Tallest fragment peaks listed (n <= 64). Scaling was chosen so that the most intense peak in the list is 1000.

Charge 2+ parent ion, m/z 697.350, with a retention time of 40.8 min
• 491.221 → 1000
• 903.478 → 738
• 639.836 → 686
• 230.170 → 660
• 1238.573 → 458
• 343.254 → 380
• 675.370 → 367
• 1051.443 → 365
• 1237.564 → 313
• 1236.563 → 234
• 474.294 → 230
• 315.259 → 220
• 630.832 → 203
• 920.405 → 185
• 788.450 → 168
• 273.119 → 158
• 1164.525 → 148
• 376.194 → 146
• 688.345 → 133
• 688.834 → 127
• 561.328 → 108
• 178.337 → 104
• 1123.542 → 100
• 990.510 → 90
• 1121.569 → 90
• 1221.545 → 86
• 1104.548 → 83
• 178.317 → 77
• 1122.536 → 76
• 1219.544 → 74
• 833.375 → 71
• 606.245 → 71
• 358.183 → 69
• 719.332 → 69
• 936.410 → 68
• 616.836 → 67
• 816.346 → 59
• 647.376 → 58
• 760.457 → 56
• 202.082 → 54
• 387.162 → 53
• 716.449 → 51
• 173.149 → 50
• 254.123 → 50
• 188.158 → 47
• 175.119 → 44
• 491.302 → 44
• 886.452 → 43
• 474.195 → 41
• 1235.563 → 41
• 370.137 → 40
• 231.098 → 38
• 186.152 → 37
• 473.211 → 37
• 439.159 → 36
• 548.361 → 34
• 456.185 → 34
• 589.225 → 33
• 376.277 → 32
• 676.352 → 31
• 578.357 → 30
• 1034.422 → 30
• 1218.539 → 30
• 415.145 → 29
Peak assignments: 491.221 [y4], 606.245 [y5], 719.332 [y6], 833.375 [y7], 920.405 [y8], 1051.443 [y9], 343.254 [b1], 474.294 [b2], 561.328 [b3], 675.370 [b4], 788.450 [b5], 903.478 [b6], 990.510 [b7], 1104.548 [b8], 630.832 [b9++], 273.119 [y2-NH3], 387.162 [y3-NH3], 473.211 [y4-H2O], 474.195 [y4-NH3], 589.225 [y5-NH3], 816.346 [y7-NH3], 1034.422 [y9-NH3], 886.452 [b6-NH3], 315.259 [a1], 647.376 [a4], 760.457 [a5], 688.345 [precursor-H2O++], 688.834 [precursor-NH3++], 202.082 [int(SN)], 358.183 [int(SNR)], 230.170 [intact tag]
Ranked matches: {"(tmt)-LMSNLDSNRD": 0.99}
Modifications: a TMT 6/10/11-plex tag on the N-terminus
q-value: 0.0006
From protein: Protein S100-A4 (S100A4, P26447)
Peptide ends: one end was not made by the enzyme

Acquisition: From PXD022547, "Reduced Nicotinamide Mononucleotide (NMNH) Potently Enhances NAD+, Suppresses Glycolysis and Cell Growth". The sample derives from Homo sapiens. Cleaved with trypsin. Note that the data were acquired on Orbitrap Fusion Lumos with HCD fragmentation.